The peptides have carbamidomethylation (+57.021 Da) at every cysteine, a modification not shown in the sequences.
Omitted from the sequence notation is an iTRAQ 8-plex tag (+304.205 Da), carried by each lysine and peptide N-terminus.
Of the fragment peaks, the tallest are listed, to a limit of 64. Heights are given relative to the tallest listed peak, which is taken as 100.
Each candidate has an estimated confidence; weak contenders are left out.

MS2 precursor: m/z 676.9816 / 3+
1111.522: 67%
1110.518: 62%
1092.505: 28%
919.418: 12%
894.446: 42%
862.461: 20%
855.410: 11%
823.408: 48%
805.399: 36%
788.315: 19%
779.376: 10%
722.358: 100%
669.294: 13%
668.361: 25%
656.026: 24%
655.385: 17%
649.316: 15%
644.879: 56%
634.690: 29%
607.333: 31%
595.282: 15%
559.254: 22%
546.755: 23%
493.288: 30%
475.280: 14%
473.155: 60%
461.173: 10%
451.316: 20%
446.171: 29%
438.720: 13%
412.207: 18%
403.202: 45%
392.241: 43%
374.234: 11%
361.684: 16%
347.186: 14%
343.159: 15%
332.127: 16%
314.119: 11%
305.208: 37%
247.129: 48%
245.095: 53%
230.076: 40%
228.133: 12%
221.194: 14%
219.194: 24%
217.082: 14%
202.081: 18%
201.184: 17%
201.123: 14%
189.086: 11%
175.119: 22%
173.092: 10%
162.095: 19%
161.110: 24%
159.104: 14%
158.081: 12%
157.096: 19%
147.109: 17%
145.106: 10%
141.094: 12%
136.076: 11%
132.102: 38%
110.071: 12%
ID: STNDTATDPM[Oxidation]SNLNDL
Conf.: high, 99%
PTMs: oxidation on M10
Formula: C74[13C]7H133N22[15N]O35S
Theoretical neutral mass: 2027.9260 Da
Matched intensity: 42%
Bonds covered: 9 of 15
Protein: Chaperone protein dnaK (dnaK, A0T0H7)
Protein positions: 598-613
Protein's organism: Phaeodactylum tricornutum
Peak labels:
y1: 132.102
y2: 247.129
PM[Oxidation]S internal: 332.127
y3-H2O: 343.159
b1: 392.241
PM[Oxidation]SN internal: 446.171
b2-H2O: 475.280
b2: 493.288
PM[Oxidation]SNL internal: 559.254
b3: 607.333
b4: 722.358
b5-H2O: 805.399
b5: 823.408
b6: 894.446
y8: 919.418
b8-H2O: 1092.505
b8: 1110.518
b8 iso1: 1111.522

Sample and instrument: Origin (species): Phaeodactylum tricornutum. Experimental condition: material: cells. Proteins were cut into peptides with trypsin. Mass spectrometer: LTQ Orbitrap Velos.